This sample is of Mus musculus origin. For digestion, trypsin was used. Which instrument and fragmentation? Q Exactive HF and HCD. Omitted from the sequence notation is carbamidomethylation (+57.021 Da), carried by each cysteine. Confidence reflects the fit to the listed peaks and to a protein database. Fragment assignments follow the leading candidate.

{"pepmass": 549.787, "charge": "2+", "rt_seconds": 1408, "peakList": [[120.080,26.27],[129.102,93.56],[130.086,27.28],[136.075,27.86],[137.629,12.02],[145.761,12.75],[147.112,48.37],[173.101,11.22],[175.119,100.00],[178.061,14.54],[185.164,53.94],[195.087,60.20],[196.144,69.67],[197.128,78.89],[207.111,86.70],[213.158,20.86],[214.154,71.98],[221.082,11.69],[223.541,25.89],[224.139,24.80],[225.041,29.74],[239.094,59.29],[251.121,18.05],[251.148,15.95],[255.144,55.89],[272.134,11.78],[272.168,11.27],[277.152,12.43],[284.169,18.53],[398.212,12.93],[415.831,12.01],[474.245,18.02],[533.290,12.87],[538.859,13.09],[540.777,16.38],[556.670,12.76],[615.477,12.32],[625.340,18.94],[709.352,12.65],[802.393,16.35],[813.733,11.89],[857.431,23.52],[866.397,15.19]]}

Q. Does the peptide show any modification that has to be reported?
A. None to report.

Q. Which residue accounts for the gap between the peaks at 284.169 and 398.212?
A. The spacing of 114.043 matches asparagine (N), whose residue mass is 114.043.

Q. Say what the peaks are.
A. y1-H2O at 129.102, y1-NH3 at 130.086, y1 at 147.112, a2 at 214.154, b2-H2O at 224.139, y2 at 284.169, y3 at 398.212, b4 at 474.245, p-H2O²⁺ at 540.777, y5 at 625.340, y6-NH3 at 709.352, y7 at 857.431

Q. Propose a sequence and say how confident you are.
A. {"QLMTNLNHK": "almost certain"}

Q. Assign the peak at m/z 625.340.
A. m/z 625.340 corresponds to y5, i.e. the last 5 residues (NLNHK), charge 1+.

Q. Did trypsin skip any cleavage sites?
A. No.